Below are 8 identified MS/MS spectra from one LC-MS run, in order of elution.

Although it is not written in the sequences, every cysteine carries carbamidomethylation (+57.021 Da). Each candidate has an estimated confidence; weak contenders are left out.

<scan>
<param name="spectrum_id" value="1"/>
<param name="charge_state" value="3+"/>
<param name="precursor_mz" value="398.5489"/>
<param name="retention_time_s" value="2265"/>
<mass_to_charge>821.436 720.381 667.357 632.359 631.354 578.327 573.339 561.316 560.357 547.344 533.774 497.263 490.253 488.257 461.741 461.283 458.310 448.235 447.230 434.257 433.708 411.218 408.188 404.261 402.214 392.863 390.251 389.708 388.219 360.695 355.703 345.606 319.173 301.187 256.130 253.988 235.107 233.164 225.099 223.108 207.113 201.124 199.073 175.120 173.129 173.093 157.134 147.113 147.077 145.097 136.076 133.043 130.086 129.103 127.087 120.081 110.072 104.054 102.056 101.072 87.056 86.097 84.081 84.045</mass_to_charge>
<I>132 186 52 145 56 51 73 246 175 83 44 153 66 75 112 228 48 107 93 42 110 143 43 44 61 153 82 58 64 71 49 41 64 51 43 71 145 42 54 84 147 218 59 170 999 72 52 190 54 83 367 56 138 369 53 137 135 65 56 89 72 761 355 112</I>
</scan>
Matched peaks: y(1) = 175.120, y(3) = 390.251, y(4) = 461.283, y(5) = 560.357, y(6) = 720.381, y(6)^2 = 360.695, y(7) = 821.436, y(7)^2 = 411.218, y(8)^2 = 461.741, y(9)^2 = 497.263, b(2) = 201.124, y(7)-H2O^2 = 402.214, y(9)-H2O^2 = 488.257, a(2) = 173.129, internal AT-CO = 145.097, internal AT = 173.093, K-NH3 immonium = 84.081, L/I immonium = 86.097, C(cam) immonium = 133.043
Best match: SLATTCVASKR
ID confidence: 99%
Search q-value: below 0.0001 | Observed mass: 1192.625 Da | Residues the ladder does not order: S1-L2, S9-K10

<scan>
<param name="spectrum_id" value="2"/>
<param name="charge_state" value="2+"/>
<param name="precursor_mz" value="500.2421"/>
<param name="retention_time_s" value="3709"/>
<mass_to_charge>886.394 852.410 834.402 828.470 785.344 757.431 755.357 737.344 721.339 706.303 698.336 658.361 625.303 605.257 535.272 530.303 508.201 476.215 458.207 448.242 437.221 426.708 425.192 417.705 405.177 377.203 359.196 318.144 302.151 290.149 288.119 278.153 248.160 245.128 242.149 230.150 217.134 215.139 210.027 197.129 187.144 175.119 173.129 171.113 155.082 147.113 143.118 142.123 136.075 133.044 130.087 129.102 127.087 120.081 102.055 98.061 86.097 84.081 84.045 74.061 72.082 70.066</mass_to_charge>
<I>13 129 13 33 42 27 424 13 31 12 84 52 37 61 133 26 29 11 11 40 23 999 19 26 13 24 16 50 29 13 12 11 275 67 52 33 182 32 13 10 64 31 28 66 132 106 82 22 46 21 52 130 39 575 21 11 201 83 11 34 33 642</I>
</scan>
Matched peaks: y(1) = 147.113, y(2) = 248.160, y(3) = 377.203, y(4) = 448.242, y(5) = 535.272, y(6) = 698.336, y(7) = 755.357, y(8) = 852.410, y(8)^2 = 426.708, b(2) = 245.128, b(3) = 302.151, y(1)-H2O = 129.102, y(1)-NH3 = 130.087, y(2)-H2O = 230.150, y(3)-H2O = 359.196, y(7)-H2O = 737.344, y(8)-H2O = 834.402, y(8)-H2O^2 = 417.705, a(2) = 217.134, internal PG-CO = 127.087, internal PG = 155.082, internal SAE = 288.119, internal PGY = 318.144, internal PGYS = 405.177, internal PGYSA = 476.215, internal PGYSAE = 605.257, P immonium = 70.066, T immonium = 74.061, E-H2O immonium = 84.045, K-NH3 immonium = 84.081, E immonium = 102.055, F immonium = 120.081, Y immonium = 136.075
Best match: FPGYSAETK
ID confidence: 99%
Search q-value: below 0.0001 | Observed mass: 998.470 Da | Residues the ladder does not order: none

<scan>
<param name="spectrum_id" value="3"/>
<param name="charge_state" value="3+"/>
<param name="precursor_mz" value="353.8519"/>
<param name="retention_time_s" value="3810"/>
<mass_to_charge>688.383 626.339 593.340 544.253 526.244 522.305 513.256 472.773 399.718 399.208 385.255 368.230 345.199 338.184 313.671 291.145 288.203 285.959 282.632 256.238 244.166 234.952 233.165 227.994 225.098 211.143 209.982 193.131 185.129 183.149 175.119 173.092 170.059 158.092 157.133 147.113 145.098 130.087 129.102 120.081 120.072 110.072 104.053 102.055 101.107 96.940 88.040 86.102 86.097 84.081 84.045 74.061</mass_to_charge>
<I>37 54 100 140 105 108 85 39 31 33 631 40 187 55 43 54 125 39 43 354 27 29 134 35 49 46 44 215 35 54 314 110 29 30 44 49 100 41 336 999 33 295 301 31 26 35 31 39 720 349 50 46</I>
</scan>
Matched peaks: y(1) = 175.119, y(2) = 288.203, y(3) = 385.255, y(3)^2 = 193.131, y(6) = 688.383, b(5) = 544.253, y(1)-NH3 = 158.092, y(3)-NH3 = 368.230, b(5)-H2O = 526.244, internal AT-CO = 145.098, internal AT = 173.092, internal PL-CO = 183.149, internal PL = 211.143, internal SH = 225.098, T immonium = 74.061, L/I immonium = 86.097, M immonium = 104.053, H immonium = 110.072, F immonium = 120.081
Best match: FSHATMPLR
ID confidence: 98%
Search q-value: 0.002 | Observed mass: 1058.534 Da | Residues the ladder does not order: F1-H3, A4-T5

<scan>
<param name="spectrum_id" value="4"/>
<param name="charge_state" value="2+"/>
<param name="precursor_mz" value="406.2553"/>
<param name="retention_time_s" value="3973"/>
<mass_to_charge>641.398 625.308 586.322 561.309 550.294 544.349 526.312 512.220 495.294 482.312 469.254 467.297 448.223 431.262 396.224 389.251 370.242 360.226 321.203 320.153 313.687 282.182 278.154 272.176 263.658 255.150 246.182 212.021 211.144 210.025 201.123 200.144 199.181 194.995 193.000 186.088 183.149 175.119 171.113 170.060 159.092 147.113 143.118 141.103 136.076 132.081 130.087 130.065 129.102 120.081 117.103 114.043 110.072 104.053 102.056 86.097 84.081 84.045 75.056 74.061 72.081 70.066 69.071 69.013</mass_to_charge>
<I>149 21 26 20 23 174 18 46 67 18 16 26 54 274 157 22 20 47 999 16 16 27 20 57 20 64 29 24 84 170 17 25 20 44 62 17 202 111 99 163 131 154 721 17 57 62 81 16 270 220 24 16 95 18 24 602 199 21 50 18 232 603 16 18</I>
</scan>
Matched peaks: y(1) = 147.113, y(2) = 246.182, y(3) = 360.226, y(4) = 431.262, y(5) = 544.349, y(6) = 641.398, y(6)^2 = 321.203, b(2) = 171.113, y(1)-H2O = 129.102, y(1)-NH3 = 130.087, a(2) = 143.118, internal IP-CO = 183.149, internal AN = 186.088, internal IP = 211.144, internal PLA = 282.182, internal PLAN = 396.224, internal PLANV = 495.294, P immonium = 70.066, V immonium = 72.081, K-NH3 immonium = 84.081, L/I immonium = 86.097
Best match: GIPLANVK
ID confidence: 99%
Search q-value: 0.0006 | Observed mass: 810.496 Da | Residues the ladder does not order: G1-I2

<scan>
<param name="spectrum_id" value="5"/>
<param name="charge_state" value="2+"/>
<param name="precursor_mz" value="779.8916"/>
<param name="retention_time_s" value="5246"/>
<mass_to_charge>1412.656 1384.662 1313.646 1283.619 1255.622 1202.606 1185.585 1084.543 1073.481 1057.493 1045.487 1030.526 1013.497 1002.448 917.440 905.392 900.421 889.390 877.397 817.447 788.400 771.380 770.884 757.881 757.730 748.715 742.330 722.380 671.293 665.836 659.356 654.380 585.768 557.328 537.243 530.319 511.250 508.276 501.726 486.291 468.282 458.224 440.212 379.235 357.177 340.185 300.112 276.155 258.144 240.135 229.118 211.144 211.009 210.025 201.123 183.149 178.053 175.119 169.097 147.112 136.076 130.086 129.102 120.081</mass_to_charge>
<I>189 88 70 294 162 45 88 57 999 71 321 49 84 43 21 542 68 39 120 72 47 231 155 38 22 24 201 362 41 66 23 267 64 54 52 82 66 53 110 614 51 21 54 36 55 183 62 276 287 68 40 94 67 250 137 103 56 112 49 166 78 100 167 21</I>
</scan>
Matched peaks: y(1) = 175.119, y(4) = 530.319, y(5) = 659.356, y(6) = 788.400, y(7) = 917.440, y(8) = 1030.526, y(10) = 1202.606, y(11)^2 = 665.836, y(12)^2 = 722.380, b(2) = 229.118, b(3) = 357.177, b(4) = 458.224, b(7) = 771.380, b(8) = 900.421, b(11) = 1313.646, b(12) = 1384.662, y(8)-NH3 = 1013.497, y(9)-NH3 = 1084.543, y(10)-NH3 = 1185.585, b(4)-H2O = 440.212, b(5)-H2O = 511.250, a(2) = 201.123, prec-H2O^2 = 770.884
Best match: DIQTALEEEQRAR
ID confidence: 99%
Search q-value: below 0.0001 | Observed mass: 1557.769 Da | Residues the ladder does not order: Q10-R11

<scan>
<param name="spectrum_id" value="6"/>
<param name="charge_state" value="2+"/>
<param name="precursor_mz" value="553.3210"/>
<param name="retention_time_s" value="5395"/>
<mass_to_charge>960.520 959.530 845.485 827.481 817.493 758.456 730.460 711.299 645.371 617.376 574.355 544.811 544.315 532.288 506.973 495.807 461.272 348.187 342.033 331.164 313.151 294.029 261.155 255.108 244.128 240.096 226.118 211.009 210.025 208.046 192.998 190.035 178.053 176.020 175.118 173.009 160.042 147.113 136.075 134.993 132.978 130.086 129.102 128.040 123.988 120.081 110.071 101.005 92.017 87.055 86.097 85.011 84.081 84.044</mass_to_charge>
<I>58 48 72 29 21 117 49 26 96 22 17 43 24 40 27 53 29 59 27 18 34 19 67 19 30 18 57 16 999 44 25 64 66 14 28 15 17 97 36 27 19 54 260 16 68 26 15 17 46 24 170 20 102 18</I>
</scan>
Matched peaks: y(1) = 147.113, y(2) = 261.155, y(3) = 348.187, y(4) = 461.272, y(5) = 574.355, y(8)^2 = 495.807, b(4) = 532.288, b(5) = 645.371, b(6) = 758.456, b(7) = 845.485, b(8) = 959.530, y(1)-H2O = 129.102, y(1)-NH3 = 130.086, y(2)-NH3 = 244.128, y(3)-NH3 = 331.164, b(2)-NH3 = 255.108, b(7)-H2O = 827.481, a(5) = 617.376, a(6) = 730.460, a(7) = 817.493, prec-H2O^2 = 544.315, prec-NH3^2 = 544.811, K-NH3 immonium = 84.081, L/I immonium = 86.097, N immonium = 87.055, F immonium = 120.081
Best match: DRFILLSNK
ID confidence: 99%
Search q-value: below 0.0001 | Observed mass: 1104.627 Da | Residues the ladder does not order: R2-I4

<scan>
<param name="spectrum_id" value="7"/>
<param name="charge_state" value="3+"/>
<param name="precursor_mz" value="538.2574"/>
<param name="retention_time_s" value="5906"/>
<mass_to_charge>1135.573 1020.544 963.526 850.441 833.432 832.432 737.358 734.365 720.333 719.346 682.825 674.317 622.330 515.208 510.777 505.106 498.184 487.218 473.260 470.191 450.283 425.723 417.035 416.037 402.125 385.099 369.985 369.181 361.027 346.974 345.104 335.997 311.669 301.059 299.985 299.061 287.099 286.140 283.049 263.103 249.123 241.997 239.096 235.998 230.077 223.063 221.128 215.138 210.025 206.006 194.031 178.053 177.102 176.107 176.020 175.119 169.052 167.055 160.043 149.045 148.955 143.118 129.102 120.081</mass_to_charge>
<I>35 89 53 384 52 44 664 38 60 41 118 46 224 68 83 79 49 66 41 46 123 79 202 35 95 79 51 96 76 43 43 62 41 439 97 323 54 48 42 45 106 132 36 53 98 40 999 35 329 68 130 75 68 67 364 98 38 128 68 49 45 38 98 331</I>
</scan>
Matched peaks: y(1) = 175.119, y(3) = 450.283, y(5) = 622.330, y(5)^2 = 311.669, y(6) = 737.358, y(6)^2 = 369.181, y(7) = 850.441, y(7)^2 = 425.723, y(8) = 963.526, y(9) = 1020.544, y(9)^2 = 510.777, y(10) = 1135.573, y(12)^2 = 682.825, b(2) = 249.123, y(6)-H2O = 719.346, y(6)-NH3 = 720.333, y(7)-H2O = 832.432, y(8)-H2O^2 = 473.260, y(12)-NH3^2 = 674.317, a(2) = 221.128, internal DN = 230.077, internal FD = 263.103, internal DGL = 286.140, internal NDG = 287.099, internal DND = 345.104, internal DNDG = 402.125, F immonium = 120.081
Best match: TFDNDGLIDGDKFR
ID confidence: 99%
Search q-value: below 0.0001 | Observed mass: 1611.750 Da | Residues the ladder does not order: T1-F2, D3-N4, G10-D11, K12-F13

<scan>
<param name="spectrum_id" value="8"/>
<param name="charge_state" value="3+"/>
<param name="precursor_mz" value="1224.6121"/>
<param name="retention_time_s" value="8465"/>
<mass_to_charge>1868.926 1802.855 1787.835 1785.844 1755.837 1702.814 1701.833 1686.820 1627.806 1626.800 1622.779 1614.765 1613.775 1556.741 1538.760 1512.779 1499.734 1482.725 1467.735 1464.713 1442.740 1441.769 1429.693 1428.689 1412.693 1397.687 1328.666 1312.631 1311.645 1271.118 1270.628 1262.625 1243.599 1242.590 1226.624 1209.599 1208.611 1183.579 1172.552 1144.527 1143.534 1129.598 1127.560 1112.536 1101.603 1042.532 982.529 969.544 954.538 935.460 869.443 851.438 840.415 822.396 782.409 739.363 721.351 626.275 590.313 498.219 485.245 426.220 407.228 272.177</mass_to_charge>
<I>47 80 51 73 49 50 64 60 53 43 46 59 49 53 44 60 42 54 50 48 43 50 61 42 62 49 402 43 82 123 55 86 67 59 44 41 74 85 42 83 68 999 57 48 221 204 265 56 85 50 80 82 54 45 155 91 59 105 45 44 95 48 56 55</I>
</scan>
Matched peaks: y(10) = 1183.579, y(11) = 1311.645, y(13) = 1467.735, y(14) = 1538.760, y(26)^2 = 1464.713, y(30)^2 = 1686.820, b(10) = 1129.598, b(26)^2 = 1429.693, y(29)-NH3^2 = 1613.775, b(12)-NH3 = 1397.687, b(15)-NH3 = 1802.855, b(24)-H2O^2 = 1328.666, a(2) = 272.177
Best match: WIETTIQSLGEREFENSLAGVQGQLAQFSNYR
ID confidence: 90%
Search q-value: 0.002 | Observed mass: 3670.814 Da | Residues the ladder does not order: W1-I2, E3-I6, Q7-G10, E11-L18, G20-V21, G23-A26, Q27-R32

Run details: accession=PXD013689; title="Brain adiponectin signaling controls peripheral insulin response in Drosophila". Derived from Drosophila melanogaster. Anti-Myc µMACS immunoprecipitation from whole larval lysate, SDS elution, trypsin digestion, nanoLC-MS/MS on EASY-nLC 1000 with Q Exactive Plus; Mascot/Proline identification, spectral-count quantification with an edgeR negative-binomial test. The sample: material: whole larvae lysate; extract: anti-Myc immunoprecipitation. Protease: trypsin.